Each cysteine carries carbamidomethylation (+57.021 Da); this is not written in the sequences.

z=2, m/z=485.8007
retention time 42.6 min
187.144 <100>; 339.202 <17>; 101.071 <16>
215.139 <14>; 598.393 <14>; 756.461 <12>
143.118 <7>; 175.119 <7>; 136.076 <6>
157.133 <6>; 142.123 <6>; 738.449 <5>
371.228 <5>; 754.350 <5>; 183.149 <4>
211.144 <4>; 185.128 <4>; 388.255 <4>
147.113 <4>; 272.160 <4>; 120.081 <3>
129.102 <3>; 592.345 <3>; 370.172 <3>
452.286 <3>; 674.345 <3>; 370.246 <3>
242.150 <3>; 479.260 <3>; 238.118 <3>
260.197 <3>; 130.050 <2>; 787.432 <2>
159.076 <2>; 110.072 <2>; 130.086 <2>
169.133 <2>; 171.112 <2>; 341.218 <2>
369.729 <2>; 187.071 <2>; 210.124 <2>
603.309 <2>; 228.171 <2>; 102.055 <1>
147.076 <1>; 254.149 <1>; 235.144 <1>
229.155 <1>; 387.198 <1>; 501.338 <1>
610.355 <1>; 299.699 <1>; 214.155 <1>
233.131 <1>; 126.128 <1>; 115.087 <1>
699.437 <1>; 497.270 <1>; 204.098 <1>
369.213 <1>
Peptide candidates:
- TLGTPLQLK, very high, 99%
Monoisotopic mass: 969.5859 Da; Share of listed intensity explained: 75%; Bond coverage: 7 of 8; Neutral mass: 969.587 Da; Residues the ladder does not order: T1-L2
What each peak is: 187.14 a2, 339.20 PLQ internal, 101.07 imm(Q), 215.14 b2, 598.39 y5, 756.46 y7, 143.12 LG-CO internal, 738.45 y7-H2O, 371.23 y3-NH3, 183.15 PL-CO internal, 211.14 PL internal, 388.26 y3, 147.11 y1, 272.16 b3, 129.10 y1-H2O, 452.29 PLQL internal, 370.25 y3-H2O, 242.15 LQ internal, 260.20 y2, 159.08 GT internal, 130.09 y1-NH3, 171.11 LG internal, 341.22 y6-H2O²⁺, 369.73 y7-H2O²⁺, 254.15 b3-H2O, 501.34 y4, 299.70 y5²⁺, 214.16 LQ-CO internal, 699.44 y6, 369.21 LGTP internal

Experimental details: Sample organism: Synechococcus elongatus PCC 7942 = FACHB-805. The study examines how thylakoid membranes and photosynthetic complexes are formed in the cyanobacterium Synechococcus elongatus PCC 7942. Thylakoid biogenesis was modulated by light: cultures were grown 14 days under growth light or high light, then the high-light culture was moved to low light for 5 days. Thylakoid membrane proteomes were compared across these stages by label-free quantification. Experimental condition: strain: PCC 7942; material: isolated thylakoid membranes; genotype: wild type; medium: BG11; treatment: growth light (40 µmol photons m-2 s-1); time: 14 days. The enzyme used for digestion was trypsin. Mass spectrometer used: Q Exactive.